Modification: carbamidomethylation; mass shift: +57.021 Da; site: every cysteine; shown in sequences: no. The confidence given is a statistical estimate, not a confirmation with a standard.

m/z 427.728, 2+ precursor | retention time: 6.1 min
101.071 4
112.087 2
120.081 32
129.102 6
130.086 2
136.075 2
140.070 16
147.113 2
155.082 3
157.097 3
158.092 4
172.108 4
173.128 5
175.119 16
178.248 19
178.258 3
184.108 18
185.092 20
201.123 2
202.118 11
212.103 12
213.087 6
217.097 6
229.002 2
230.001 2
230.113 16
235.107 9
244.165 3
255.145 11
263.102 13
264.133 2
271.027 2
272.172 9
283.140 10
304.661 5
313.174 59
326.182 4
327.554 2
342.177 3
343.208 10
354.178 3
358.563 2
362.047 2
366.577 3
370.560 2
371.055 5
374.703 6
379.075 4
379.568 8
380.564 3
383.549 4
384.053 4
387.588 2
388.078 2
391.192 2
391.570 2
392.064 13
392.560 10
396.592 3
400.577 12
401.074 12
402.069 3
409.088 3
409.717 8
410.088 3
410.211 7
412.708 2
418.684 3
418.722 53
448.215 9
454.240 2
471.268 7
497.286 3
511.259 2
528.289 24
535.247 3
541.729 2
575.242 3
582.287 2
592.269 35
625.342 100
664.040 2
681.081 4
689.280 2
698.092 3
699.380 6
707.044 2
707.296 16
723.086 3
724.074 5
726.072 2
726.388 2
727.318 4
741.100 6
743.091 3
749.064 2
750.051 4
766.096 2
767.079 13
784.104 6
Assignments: a1 at 101.071; immonium R-17 at 112.087; y1-17 at 158.092; y1 at 175.119; a2 at 202.118; b2-18 at 212.103; b2-17 at 213.087; b2 at 230.113; y2-17 at 255.145; y2 at 272.172; GQP internal at 283.140; y6-17^2+ at 304.661; y6^2+ at 313.174; y3-17 at 326.182; y3 at 343.208; GQPA internal at 354.178; prec-18^2+ at 418.722; y6 at 625.342; y7 at 726.388
Best hit: QTGQPAPR
P(correct): 35%
Neutral mass: 853.441 Da

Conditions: Biological source: Homo sapiens. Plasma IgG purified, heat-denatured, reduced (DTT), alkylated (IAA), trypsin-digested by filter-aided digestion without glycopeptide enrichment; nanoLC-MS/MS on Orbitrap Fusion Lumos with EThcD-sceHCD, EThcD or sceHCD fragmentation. Protein cleavage by trypsin. The fragmentation method was HCD, and the measurements were made on Orbitrap Fusion Lumos.